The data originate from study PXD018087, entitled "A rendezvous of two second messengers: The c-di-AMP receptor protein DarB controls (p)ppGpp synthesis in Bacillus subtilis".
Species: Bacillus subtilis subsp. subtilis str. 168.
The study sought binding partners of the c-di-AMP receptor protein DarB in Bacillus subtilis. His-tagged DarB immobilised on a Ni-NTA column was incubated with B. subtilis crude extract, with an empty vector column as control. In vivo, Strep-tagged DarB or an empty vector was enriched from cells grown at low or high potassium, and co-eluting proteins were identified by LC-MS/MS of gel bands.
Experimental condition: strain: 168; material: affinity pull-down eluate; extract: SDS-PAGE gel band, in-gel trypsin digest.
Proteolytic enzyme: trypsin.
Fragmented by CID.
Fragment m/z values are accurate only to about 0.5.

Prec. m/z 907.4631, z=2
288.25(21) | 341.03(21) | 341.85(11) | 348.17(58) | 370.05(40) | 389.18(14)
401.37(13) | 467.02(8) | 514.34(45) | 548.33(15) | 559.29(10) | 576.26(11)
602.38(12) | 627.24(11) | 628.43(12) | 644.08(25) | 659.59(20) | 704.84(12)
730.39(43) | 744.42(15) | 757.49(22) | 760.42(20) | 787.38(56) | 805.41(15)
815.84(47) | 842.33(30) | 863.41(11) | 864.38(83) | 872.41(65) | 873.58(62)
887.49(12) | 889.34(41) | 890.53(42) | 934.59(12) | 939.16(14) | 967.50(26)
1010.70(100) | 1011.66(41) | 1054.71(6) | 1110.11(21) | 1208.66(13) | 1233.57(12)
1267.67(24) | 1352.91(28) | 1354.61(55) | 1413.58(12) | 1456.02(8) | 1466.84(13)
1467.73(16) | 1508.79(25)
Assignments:
m/z 288.25: y2
m/z 348.17: b3
m/z 401.37: y3
m/z 548.33: y4
m/z 602.38: y5-17
m/z 815.84: y13^2+
m/z 863.41: y7
m/z 934.59: b8-17
m/z 1010.70: y8
m/z 1011.66: y8 isotope
m/z 1352.91: y11
m/z 1413.58: b12
m/z 1466.84: y12
m/z 1508.79: b13-18
Ranking:
  LAYNENVFDEAFILR, 99%
Elemental formula: C84H124N20O25
Matched intensity: 30%
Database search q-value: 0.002
Protein: Surfactin synthase subunit 3 (srfAC, Q08787)
Location: 402-416
Order not fixed by the main ion series: L1-A2, E5-V7, D9-A11, L14-R15